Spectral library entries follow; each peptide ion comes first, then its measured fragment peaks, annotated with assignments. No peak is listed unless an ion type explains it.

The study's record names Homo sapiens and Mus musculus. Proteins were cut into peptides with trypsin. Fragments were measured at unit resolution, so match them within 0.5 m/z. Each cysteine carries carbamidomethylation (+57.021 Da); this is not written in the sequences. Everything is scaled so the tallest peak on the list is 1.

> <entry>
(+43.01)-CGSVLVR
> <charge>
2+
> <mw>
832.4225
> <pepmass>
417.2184
mass/charge|INTENSITY|ion
175.12|0.121|y(1)
204.03|0.405|b(1)
261.23|0.033|b(2)
274.21|0.122|y(2)
348.05|0.065|b(3)
387.20|0.315|y(3)
408.38|0.577|precursor-H2O++
447.04|0.100|b(4)
486.43|0.090|y(4)
560.23|0.104|b(5)
573.43|0.052|y(5)
630.45|1.000|y(6)
631.46|0.248|y(6) 13C
659.42|0.099|b(6)
Confidence: 90%

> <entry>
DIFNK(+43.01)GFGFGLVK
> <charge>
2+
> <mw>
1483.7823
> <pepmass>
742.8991
mass/charge|INTENSITY|ion
416.32|0.231|y(4)
563.43|0.072|y(5)
620.41|0.419|y(6)
621.44|0.159|y(6) 13C
629.07|1.000|y(11)++
644.39|0.175|b(5)-NH3
767.51|0.140|y(7)
824.49|0.682|y(8)
825.51|0.313|y(8) 13C
865.29|0.079|b(7)
995.71|0.120|y(9)
996.71|0.077|y(9) 13C
1069.64|0.089|b(9)
1109.76|0.100|y(10)
1321.75|0.072|b(12)-NH3
1338.77|0.152|b(12)
1339.70|0.083|b(12) 13C
Confidence: 90%

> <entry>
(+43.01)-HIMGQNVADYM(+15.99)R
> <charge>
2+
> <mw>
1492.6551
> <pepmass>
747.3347
mass/charge|INTENSITY|ion
294.16|0.188|b(2)
485.25|0.194|y(3)
600.18|0.153|y(4)
610.29|0.070|b(5)
657.54|0.090|y(11)++
671.32|0.276|y(5)
738.72|1.000|precursor-H2O++
806.33|0.093|b(7)-NH3
823.44|0.134|b(7)
824.62|0.078|b(7) 13C
884.41|0.147|y(7)
894.49|0.077|b(8)
1009.49|0.093|b(9)
1010.46|0.074|b(9) 13C
1069.57|0.279|y(9)
1070.53|0.163|y(9) 13C
1200.54|0.242|y(10)
1201.57|0.158|y(10) 13C
1313.71|0.155|y(11)
1314.77|0.076|y(11) 13C
Confidence: 85%